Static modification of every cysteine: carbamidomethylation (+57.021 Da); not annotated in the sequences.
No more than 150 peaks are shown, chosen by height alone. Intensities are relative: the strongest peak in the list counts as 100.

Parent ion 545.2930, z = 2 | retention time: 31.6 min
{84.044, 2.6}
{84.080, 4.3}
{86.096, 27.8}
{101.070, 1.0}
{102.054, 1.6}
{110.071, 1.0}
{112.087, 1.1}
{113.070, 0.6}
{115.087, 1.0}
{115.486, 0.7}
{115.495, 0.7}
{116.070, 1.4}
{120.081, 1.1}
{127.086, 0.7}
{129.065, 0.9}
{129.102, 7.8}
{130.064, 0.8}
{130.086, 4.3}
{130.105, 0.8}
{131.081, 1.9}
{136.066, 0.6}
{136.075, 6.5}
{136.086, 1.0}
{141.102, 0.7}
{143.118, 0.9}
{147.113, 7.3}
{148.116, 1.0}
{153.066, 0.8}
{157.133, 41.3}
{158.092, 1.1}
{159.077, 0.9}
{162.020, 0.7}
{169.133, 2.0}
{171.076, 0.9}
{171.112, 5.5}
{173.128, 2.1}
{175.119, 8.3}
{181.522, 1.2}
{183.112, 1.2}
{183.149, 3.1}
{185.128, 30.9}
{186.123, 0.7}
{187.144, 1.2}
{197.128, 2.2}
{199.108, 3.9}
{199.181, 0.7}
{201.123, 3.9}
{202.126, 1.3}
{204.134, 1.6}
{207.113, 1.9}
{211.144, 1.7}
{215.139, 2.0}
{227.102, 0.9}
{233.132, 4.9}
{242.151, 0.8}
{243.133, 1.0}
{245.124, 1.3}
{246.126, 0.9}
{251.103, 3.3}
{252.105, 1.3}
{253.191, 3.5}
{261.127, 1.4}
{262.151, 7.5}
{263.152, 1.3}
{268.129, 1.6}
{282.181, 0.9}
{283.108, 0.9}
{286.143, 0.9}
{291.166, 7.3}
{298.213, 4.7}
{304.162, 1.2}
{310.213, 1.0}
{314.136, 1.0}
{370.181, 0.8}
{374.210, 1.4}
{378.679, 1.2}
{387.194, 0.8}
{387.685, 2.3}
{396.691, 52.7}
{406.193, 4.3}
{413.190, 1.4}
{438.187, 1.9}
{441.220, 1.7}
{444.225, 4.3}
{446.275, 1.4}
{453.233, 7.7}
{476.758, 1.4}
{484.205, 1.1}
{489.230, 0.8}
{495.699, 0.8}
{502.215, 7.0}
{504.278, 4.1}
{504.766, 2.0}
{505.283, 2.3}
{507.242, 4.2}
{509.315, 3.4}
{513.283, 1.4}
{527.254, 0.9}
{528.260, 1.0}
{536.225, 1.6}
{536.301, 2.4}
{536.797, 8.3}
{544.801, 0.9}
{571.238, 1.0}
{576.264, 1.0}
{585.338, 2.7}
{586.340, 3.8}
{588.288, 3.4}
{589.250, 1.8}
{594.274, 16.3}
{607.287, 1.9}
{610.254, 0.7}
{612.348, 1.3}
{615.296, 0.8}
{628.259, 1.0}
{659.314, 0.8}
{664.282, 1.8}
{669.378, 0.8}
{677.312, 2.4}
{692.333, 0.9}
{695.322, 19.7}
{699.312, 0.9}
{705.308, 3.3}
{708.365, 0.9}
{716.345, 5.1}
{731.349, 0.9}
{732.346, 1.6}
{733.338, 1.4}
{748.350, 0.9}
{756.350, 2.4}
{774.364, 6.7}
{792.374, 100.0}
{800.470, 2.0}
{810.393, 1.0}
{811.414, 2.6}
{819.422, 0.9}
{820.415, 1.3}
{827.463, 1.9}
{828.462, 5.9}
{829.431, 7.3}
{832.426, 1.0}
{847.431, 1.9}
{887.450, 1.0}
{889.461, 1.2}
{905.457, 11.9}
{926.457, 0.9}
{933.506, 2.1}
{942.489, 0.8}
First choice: ALLPTSTN[+0.9840]SGK - very strong
Mods: deamidation on N8
Chemical formula: C46H80N12O18
Calculated monoisotopic mass: 1088.5714 Da
Share of listed intensity explained: 66%
Cleavages seen: 9 of 10
Protein: Rhodanese-like domain-containing protein 4 (KIW84_045442, A0A9D5ARR1)
Species: Pisum sativum
Observed mass: 1088.571 Da
Order not fixed by the main ion series: A1-L2
Annotation:
- 792.374: y8+
- 396.691: y8++
- 157.133: a2+
- 185.128: b2+
- 86.096: immonium L/I
- 695.322: y7+
- 594.274: y6+
- 905.457: y9+
- 129.102: y1-H2O+
- 453.233: y9++
- 147.113: y1+
- 291.166: y3+
- 502.215: internal PTSTN[+0.9840]
- 774.364: y8-H2O+
- 171.112: internal PT-CO
- 298.213: b3+
- 130.086: y1-NH3+
- 84.080: immonium K-NH3
- 444.225: y9-H2O++
- 406.193: y4+
- 507.242: y5+
- 199.108: internal PT
- 183.149: internal LP-CO
- 677.312: y7-H2O+
- 387.685: y8-H2O++
- 589.250: internal PTSTN[+0.9840]S
- 211.144: internal LP
- 204.134: y2+
- 268.129: internal PTS-H2O
- 148.116: y1+ isotope
- 576.264: y6-H2O+
- 887.450: y9-H2O+
- 286.143: internal PTS
- 489.230: y5-H2O+
- 130.105: y1-H2O+ isotope
- 186.123: y2-H2O+

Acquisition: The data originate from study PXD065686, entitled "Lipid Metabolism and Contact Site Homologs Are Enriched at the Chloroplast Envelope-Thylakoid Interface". Sample source (organism): Lathyrus oleraceus. Sample conditions: material: chloroplast membrane fraction; extract: sucrose gradient membrane fraction, in-gel tryptic digest. Proteolytic enzyme: trypsin. Data acquired on Orbitrap Eclipse.